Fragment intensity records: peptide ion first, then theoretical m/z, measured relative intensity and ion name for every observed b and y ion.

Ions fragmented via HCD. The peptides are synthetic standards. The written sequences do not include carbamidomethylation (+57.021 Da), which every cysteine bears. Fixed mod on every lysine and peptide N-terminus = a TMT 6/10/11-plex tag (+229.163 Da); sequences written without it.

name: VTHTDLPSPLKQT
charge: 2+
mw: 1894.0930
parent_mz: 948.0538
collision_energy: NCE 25
Mz: [329.239, 430.286, 567.345, 605.382, 668.393, 733.414, 783.420, 783.938, 815.519, 824.495, 888.525, 896.504, 902.551, 993.557, 999.604, 1080.589, 1112.688, 1227.715, 1290.725, 1328.762, 1465.821, 1566.869]
I: [420, 240, 190, 110, 170, 50, 1000, 190, 220, 430, 650, 640, 60, 40, 750, 70, 690, 100, 40, 120, 80, 100]
assignment: ["b1", "b2", "b3", "y3", "b4", "y11(2+)", "b5", "y12(2+)", "y5", "b11(2+)", "b12(2+)", "b6", "y6", "b7", "y7", "b8", "y8", "y9", "b10", "y10", "y11", "y12"]

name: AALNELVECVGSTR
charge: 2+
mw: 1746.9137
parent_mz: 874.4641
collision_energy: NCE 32
Mz: [175.119, 276.167, 301.207, 363.199, 372.244, 420.220, 485.328, 519.289, 599.371, 679.319, 728.414, 808.362, 841.498, 907.430, 940.567, 1020.514, 1069.609, 1149.557, 1229.640, 1263.600, 1328.708, 1376.684, 1385.730, 1447.721, 1472.762]
I: [420, 90, 910, 70, 1000, 220, 640, 120, 360, 530, 720, 340, 680, 340, 490, 420, 390, 210, 160, 490, 100, 340, 70, 440, 40]
assignment: ["y1", "y2", "b1", "y3", "b2", "y4", "b3", "y5", "b4", "y6", "b5", "y7", "b6", "y8", "b7", "y9", "b8", "y10", "b9", "y11", "b10", "y12", "b11", "y13", "b12"]

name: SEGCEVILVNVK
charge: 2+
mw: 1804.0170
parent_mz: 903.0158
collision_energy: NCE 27
Mz: [317.202, 376.276, 446.245, 475.344, 503.266, 589.387, 663.297, 688.456, 792.340, 801.540, 891.408, 914.624, 1004.492, 1013.692, 1117.576, 1142.735, 1216.645, 1330.687, 1359.787, 1429.756, 1488.829]
I: [170, 1000, 510, 360, 120, 1000, 100, 540, 360, 710, 630, 510, 600, 210, 390, 70, 460, 140, 170, 170, 60]
assignment: ["b1", "y1", "b2", "y2", "b3", "y3", "b4", "y4", "b5", "y5", "b6", "y6", "b7", "y7", "b8", "y8", "b9", "b10", "y10", "b11", "y11"]

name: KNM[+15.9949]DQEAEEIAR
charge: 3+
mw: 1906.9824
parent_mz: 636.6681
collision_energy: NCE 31
Mz: [175.119, 359.240, 482.270, 488.283, 610.821, 688.362, 710.861, 775.382, 831.924, 867.443, 945.464]
I: [600, 400, 1000, 200, 400, 200, 400, 800, 200, 200, 800]
assignment: ["y1", "y3", "b4(2+)", "y4", "b6(2+)", "y6", "b8(2+)", "b9(2+)", "b10(2+)", "b11(2+)", "y8"]

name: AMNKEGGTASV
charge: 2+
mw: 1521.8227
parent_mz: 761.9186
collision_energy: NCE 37
Mz: [118.086, 205.118, 301.207, 432.248, 516.799, 545.310, 546.291, 573.821, 624.345, 659.863, 703.379, 903.549, 977.547, 1032.591, 1091.589, 1146.634, 1222.630]
I: [20, 90, 440, 170, 480, 160, 160, 320, 1000, 860, 670, 30, 100, 40, 150, 30, 170]
assignment: ["y1", "y2", "b1", "b2", "b5(2+)", "b6(2+)", "b3", "b7(2+)", "b8(2+)", "b9(2+)", "b10(2+)", "b4", "y8", "b5", "y9", "b7", "y10"]

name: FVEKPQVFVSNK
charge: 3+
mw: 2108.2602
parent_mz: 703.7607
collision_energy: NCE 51
Mz: [376.276, 377.239, 476.307, 481.807, 490.319, 530.334, 577.351, 594.363, 605.350, 643.897, 676.419, 823.488, 922.556, 962.608, 1147.667, 1187.719]
I: [240, 1000, 430, 130, 140, 30, 480, 160, 520, 10, 100, 70, 30, 30, 20, 10]
assignment: ["y1", "b1", "b2", "b4(2+)", "y2", "b5(2+)", "y3", "b6(2+)", "b3", "b7(2+)", "y4", "y5", "y6", "b4", "y8", "b6"]

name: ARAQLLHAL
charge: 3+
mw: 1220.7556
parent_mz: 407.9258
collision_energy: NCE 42
Mz: [132.102, 203.139, 229.158, 264.676, 301.207, 328.706, 340.198, 385.248, 441.790, 453.282, 457.308, 510.319, 528.346, 656.404, 769.488, 882.572]
I: [350, 110, 80, 100, 90, 1000, 30, 740, 410, 10, 40, 30, 170, 220, 260, 80]
assignment: ["y1", "y2", "b2(2+)", "b3(2+)", "b1", "b4(2+)", "y3", "b5(2+)", "b6(2+)", "y4", "b2", "b7(2+)", "b3", "b4", "b5", "b6"]